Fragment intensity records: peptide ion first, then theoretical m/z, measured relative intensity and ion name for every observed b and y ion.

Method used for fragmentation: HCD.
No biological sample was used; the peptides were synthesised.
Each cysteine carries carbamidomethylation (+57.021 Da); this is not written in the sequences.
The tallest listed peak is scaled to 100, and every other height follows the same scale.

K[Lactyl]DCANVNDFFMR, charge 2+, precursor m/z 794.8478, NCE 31
175.1190	100	y1
306.1594	75	y2
316.1503	35	b2
453.2278	15	y3
476.1810	1	b3
600.2963	36	y4
715.3232	29	y5
829.3661	21	y6
928.4346	21	y7
1042.4774	28	y8
1113.5146	15	y9
1273.5453	1	y10

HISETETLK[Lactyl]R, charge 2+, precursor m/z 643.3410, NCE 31
175.1190	27	y1
251.1503	53	b2
284.6399	1	b5++
338.1823	3	b3
375.2350	1	y2
467.2249	4	b4
474.7535	1	y7++
488.3191	2	y3
568.2725	6	b5
574.8115	1	y9++
589.3668	4	y4
697.3151	2	b6
718.4094	4	y5
798.3629	1	b7
819.4570	4	y6
911.4469	3	b8
948.4996	9	y7
1035.5317	100	y8
1148.6157	13	y9

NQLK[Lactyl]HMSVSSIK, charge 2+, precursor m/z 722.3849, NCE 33
147.1128	45	y1
243.1088	100	b2
260.1969	15	y2
347.2289	20	y3
356.1928	44	b3
434.2609	24	y4
533.3293	6	y5
544.7921	15	y9++
556.3090	16	b4
601.3341	16	y10++
620.3614	30	y6
665.3634	10	y11++
693.3679	21	b5
751.4019	38	y7
824.4083	17	b6
888.4608	92	y8
911.4404	12	b7
1010.5088	9	b8
1088.5769	66	y9
1097.5408	5	b9
1184.5729	7	b10
1201.6609	43	y10

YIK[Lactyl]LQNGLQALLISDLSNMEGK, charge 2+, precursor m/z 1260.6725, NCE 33
147.1128	8	y1
204.1343	20	y2
277.1547	12	b2
333.1768	10	y3
464.2173	17	y4
477.2708	100	b3
578.2603	19	y5
665.2923	36	y6
778.3763	21	y7
893.4033	14	y8
980.4354	61	y9
1093.5194	38	y10
1206.6035	16	y11
1319.6875	13	y12
1390.7246	19	y13
1518.7832	10	y14

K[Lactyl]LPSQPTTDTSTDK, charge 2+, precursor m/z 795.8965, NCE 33
147.1128	6	y1
262.1397	3	y2
314.2074	17	b2
363.1874	2	y3
411.2602	3	b3
450.2195	5	y4
483.2247	5	y9++
547.2540	1	y10++
551.2672	13	y5
639.2964	22	y12++
666.2941	8	y6
695.8384	3	y13++
723.4036	3	b6
767.3417	8	y7
868.3894	7	y8
965.4422	100	y9
1093.5007	4	y10
1180.5328	14	y11
1277.5856	81	y12

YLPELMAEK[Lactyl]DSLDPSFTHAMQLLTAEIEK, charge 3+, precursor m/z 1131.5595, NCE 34
147.1128	29	y1
276.1554	42	y2
277.1547	41	b2
389.2395	43	y3
503.2500	18	b4
518.2820	29	y4
589.3192	34	y5
616.3341	14	b5
690.3668	49	y6
692.3687	27	y12++
742.8925	6	y13++
747.3746	5	b6
789.3738	9	b13++
803.4509	38	y7
816.4267	6	y14++
908.4691	100	y16++
916.5350	21	y8
965.9826	15	y17++
1044.5935	17	y9
1066.0406	17	y19++
1123.5541	18	y20++
1175.6340	43	y10
1246.6711	35	y11
1288.1334	11	y22++
1323.6520	21	y23++
1383.7301	37	y12
1389.1722	11	y24++
1445.7142	7	y25++
1484.7777	22	y13
1558.7620	8	y27++
1559.2616	8	b27++
1631.8462	8	y14
1815.9309	56	y16
1930.9579	15	y17